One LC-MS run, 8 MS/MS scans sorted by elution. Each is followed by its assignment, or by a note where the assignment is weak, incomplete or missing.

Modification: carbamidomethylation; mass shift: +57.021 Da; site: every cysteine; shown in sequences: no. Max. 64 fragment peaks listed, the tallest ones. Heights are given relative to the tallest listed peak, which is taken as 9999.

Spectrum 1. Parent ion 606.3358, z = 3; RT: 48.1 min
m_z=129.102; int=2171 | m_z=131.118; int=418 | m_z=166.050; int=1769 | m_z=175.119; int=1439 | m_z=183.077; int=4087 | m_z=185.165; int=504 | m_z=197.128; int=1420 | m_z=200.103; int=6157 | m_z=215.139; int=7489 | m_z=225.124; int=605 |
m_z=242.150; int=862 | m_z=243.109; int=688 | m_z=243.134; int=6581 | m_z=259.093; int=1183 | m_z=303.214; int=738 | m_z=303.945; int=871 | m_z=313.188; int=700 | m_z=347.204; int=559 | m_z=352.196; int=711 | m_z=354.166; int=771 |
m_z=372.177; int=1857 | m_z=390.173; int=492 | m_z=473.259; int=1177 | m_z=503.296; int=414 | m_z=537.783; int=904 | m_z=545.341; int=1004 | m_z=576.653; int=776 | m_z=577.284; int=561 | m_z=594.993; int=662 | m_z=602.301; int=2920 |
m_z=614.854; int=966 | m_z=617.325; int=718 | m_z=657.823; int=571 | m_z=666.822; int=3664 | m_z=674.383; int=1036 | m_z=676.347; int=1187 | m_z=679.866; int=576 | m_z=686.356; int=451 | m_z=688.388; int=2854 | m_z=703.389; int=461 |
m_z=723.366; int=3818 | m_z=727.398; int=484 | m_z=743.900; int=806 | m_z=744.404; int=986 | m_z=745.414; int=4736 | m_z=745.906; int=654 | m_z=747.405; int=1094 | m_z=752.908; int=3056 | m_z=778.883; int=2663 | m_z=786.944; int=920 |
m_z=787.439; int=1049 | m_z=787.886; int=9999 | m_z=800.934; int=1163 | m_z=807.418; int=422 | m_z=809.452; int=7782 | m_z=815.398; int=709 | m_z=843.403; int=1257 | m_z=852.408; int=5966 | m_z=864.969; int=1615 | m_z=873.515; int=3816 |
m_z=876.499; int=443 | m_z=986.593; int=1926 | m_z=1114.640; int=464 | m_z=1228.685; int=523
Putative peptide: AQLEFNQIKAEIERK (confident, 99%)
Precursor mass error: +0.7 ppm
Annotation: 129.102 y1-18 | 183.077 b2-17 | 200.103 b2 | 303.214 y2 | 313.188 b3 | 354.166 int EIE-18 | 372.177 int EIE | 545.341 y4 | 614.854 y10^2+ | 674.383 y5 | 688.388 y11^2+ | 743.900 y12-18^2+ | 744.404 y12-18^2+ isotope | 745.414 y6 | 752.908 y12^2+ | 800.934 y13-17^2+ | 809.452 y13^2+ | 864.969 y14-17^2+ | 873.515 y7 | 986.593 y8

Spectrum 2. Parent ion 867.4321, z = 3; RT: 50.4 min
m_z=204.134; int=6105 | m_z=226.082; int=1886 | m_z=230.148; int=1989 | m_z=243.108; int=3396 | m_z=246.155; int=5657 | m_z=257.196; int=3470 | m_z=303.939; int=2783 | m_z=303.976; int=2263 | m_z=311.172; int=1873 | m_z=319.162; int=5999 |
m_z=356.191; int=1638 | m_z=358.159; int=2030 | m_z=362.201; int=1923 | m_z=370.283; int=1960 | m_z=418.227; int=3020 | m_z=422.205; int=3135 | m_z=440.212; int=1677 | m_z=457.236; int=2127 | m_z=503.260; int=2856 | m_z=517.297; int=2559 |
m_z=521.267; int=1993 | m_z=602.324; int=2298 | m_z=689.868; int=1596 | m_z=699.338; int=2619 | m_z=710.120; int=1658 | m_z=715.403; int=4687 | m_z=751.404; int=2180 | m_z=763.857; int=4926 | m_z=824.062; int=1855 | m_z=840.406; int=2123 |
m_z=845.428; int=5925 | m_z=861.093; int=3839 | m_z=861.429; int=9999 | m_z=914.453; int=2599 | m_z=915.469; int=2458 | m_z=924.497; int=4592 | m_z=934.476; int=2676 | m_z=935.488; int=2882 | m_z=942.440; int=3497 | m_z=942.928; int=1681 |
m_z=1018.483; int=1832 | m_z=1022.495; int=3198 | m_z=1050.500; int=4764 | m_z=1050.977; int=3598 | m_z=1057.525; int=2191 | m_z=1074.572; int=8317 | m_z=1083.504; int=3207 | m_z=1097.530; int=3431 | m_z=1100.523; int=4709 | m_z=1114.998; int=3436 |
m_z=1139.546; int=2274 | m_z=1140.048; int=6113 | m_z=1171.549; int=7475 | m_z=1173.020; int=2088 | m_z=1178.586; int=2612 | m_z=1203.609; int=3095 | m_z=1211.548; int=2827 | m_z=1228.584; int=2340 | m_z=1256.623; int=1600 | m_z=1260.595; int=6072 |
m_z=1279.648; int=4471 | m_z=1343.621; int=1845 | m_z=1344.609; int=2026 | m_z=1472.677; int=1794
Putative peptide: QNLTVKDVTKEDQGEYSFVVDGK picked at isotope +1 (probable, 90%)
Annotation: 204.134 y2 | 226.082 b2-17 | 243.108 b2 | 319.162 y3 | 356.191 b3 | 418.227 y4 | 440.212 b4-17 | 457.236 b4 | 517.297 y5 | 751.404 y7 | 861.093 precursor-18^3+ | 861.429 precursor-17^3+ | 914.453 y8 | 1022.495 y18^2+ | 1083.504 y10-17 | 1100.523 y10 | 1211.548 y11-17 | 1228.584 y11 | 1343.621 y12 | 1472.677 y13

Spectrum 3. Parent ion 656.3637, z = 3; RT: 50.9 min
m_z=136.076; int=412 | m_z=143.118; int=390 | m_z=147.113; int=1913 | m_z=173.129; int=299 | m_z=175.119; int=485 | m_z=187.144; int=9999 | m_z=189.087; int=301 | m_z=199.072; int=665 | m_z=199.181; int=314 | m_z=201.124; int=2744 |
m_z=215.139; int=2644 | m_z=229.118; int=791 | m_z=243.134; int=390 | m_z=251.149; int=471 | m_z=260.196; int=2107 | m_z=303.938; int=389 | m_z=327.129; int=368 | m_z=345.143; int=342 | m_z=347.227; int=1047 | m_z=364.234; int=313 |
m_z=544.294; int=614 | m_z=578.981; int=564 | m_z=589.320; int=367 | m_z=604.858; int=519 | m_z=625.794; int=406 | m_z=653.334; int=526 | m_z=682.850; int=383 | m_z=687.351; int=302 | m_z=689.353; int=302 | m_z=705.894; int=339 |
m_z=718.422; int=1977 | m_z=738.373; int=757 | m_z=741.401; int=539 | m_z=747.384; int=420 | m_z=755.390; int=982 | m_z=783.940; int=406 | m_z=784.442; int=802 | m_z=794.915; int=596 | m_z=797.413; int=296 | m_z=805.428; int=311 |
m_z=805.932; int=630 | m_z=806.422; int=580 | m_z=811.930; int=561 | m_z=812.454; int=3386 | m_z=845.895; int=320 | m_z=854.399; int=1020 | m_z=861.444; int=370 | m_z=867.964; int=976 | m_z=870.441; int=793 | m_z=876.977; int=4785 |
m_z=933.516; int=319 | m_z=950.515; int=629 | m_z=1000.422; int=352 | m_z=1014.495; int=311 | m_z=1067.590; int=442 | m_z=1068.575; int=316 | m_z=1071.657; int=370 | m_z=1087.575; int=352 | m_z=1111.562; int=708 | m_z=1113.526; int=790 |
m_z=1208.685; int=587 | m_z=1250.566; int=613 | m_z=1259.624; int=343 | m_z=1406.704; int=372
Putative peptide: TLEGMGAVHALRGEVVSIK (confident, 99%)
Precursor mass error: +1.2 ppm
Annotation: 147.113 y1 | 173.129 int SI-28 | 187.144 a2 | 201.124 int SI | 215.139 b2 | 229.118 int EV | 243.134 int LE | 260.196 y2 | 347.227 y3 | 604.858 y11^2+ | 718.422 y14^2+ | 783.940 y15^2+ | 812.454 y16^2+ | 867.964 y17-18^2+ | 876.977 y17^2+ | 933.516 y18^2+ | 1071.657 y10

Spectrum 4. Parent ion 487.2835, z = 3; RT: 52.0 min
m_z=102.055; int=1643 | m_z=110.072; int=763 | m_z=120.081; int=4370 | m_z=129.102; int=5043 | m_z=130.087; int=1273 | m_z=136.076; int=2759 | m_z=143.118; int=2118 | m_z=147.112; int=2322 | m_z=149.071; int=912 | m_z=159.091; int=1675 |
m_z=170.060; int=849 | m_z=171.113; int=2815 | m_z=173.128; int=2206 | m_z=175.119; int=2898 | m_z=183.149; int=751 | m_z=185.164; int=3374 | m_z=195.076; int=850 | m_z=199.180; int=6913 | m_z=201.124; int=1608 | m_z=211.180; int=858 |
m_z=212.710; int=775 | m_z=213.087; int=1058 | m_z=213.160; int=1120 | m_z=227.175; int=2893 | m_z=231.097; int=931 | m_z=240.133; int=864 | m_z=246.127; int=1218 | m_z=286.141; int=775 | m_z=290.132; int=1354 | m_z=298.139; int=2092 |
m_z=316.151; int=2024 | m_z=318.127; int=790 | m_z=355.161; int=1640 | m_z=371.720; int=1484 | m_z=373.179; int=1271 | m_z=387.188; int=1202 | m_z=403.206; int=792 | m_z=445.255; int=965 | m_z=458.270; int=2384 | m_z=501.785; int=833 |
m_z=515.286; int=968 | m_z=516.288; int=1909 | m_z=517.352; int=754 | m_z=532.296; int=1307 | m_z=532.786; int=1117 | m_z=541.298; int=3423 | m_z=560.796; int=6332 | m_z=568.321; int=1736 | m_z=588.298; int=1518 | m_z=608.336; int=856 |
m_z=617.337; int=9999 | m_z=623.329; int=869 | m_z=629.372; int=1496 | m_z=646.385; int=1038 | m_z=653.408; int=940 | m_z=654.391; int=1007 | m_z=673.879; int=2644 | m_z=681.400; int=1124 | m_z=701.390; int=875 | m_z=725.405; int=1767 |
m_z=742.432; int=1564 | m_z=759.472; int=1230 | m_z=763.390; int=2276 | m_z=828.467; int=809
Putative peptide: ILIGSSFPLSGGRR (confident, 99%)
Precursor mass error: -1.4 ppm
Annotation: 120.081 immonium F | 175.119 y1 | 199.180 a2 | 227.175 b2 | 371.720 y7^2+ | 532.296 y5 | 560.796 y11^2+ | 568.321 int PLSGGR | 608.336 y12-18^2+ | 617.337 y12^2+ | 673.879 y13^2+ | 725.405 y7-17 | 742.432 y7

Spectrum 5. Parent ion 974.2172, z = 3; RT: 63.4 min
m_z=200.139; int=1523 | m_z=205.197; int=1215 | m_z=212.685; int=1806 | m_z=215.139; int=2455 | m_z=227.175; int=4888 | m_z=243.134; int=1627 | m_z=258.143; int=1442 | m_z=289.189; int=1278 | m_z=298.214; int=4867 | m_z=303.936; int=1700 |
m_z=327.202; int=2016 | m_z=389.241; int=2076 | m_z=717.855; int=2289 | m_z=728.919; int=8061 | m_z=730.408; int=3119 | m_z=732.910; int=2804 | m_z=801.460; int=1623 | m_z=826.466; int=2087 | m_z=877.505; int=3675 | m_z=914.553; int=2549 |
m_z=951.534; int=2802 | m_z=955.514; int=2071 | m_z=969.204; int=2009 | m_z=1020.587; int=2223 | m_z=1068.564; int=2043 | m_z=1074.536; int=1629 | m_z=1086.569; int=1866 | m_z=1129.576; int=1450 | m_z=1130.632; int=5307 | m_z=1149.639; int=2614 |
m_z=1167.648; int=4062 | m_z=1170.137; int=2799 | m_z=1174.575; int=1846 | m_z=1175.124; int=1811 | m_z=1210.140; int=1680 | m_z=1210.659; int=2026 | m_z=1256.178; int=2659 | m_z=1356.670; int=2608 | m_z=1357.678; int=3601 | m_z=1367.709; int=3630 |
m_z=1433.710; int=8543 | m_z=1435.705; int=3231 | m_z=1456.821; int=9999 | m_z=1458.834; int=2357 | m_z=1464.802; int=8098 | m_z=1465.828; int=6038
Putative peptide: LLALSQEHKFPTVPTKSELAVEILEK (probable, 90%)
Precursor mass error: -0.8 ppm
Annotation: 215.139 int EL-28 | 227.175 b2 | 243.134 int EL | 258.143 y2-18 | 298.214 b3 | 327.202 int PTK | 389.241 y3 | 728.919 y13^2+ | 732.910 b13^2+ | 801.460 y7 | 877.505 y16^2+ | 914.553 y8 | 1020.587 b9 | 1130.632 y10 | 1149.639 b10-18 | 1167.648 b10 | 1456.821 y13 | 1464.802 b13

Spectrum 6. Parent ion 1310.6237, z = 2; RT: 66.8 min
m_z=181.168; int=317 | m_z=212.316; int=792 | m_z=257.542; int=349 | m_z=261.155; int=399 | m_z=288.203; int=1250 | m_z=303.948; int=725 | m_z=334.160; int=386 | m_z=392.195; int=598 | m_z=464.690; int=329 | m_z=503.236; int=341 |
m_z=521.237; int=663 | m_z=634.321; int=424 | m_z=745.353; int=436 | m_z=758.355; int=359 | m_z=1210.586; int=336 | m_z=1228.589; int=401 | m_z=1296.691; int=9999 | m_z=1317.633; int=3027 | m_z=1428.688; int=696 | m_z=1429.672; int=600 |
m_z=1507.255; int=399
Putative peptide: ELEEISERLEEAGGATSAQVEMNK (possible, 60%)
Annotation: 261.155 y2 | 392.195 y3 | 521.237 y4 | 1210.586 b10-18 | 1228.589 b10 | 1428.688 b12

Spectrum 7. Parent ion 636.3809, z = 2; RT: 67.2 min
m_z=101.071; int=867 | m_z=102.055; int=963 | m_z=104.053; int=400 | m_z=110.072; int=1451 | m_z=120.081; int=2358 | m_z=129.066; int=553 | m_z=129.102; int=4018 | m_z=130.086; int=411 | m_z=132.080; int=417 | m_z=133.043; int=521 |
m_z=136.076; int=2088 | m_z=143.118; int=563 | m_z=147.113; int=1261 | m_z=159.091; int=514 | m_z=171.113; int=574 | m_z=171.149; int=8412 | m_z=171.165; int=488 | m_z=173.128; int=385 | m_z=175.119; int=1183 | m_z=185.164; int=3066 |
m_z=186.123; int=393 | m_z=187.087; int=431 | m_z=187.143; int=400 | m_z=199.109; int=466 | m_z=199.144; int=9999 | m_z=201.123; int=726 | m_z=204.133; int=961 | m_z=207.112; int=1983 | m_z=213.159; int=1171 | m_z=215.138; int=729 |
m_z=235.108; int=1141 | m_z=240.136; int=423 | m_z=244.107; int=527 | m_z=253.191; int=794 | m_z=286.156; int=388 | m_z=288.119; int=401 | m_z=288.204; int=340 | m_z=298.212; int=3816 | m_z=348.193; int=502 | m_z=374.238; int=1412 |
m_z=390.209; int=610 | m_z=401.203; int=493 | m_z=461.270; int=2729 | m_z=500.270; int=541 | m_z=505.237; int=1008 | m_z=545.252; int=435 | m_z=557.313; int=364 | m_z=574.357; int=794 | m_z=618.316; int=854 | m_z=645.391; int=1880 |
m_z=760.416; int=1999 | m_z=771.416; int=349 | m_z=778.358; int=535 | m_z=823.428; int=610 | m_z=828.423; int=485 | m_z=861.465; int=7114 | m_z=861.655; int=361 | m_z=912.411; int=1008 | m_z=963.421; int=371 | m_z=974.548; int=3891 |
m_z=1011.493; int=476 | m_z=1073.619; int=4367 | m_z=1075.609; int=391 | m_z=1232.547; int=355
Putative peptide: VVVITDAISGLGK (confident, 99%)
Precursor mass error: -1.9 ppm
Annotation: 129.102 y1-18 | 130.086 y1-17 | 143.118 int GL-28 | 147.113 y1 | 171.113 int GL | 171.149 a2 | 173.128 int IS-28 | 185.164 int VI-28 | 186.123 y2-18 | 187.143 int IT-28 | 199.144 b2 | 201.123 int IS | 204.133 y2 | 213.159 int VI | 215.138 int IT | 288.119 int TDA | 298.212 b3 | 374.238 y4 | 401.203 int ITDA | 461.270 y5 | 574.357 y6 | 645.391 y7 | 760.416 y8 | 861.465 y9 | 974.548 y10 | 1073.619 y11

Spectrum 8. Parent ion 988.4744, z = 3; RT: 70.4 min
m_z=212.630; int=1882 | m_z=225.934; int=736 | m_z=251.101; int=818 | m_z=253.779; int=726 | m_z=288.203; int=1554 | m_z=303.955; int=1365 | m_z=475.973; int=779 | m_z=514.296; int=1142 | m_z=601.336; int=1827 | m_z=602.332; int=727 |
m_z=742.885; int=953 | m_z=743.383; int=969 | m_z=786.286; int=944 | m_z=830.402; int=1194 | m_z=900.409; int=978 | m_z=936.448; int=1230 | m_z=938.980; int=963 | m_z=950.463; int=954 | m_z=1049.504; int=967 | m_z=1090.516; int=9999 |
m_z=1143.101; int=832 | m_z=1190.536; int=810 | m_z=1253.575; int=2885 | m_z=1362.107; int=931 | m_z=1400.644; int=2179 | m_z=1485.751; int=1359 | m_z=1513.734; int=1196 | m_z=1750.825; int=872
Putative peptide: KLYTEDWEADKALFYPYNDSPELR (probable, 90%)
Precursor mass error: -0.4 ppm
Annotation: 288.203 y2 | 514.296 y4 | 601.336 y5 | 830.402 y7 | 936.448 b7 | 1090.516 y9 | 1253.575 y10 | 1400.644 y11 | 1513.734 y12

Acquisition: The analysed material came from Mus musculus. Digest: trypsin. The measurements used Q Exactive HF as the mass spectrometer and HCD for fragmentation.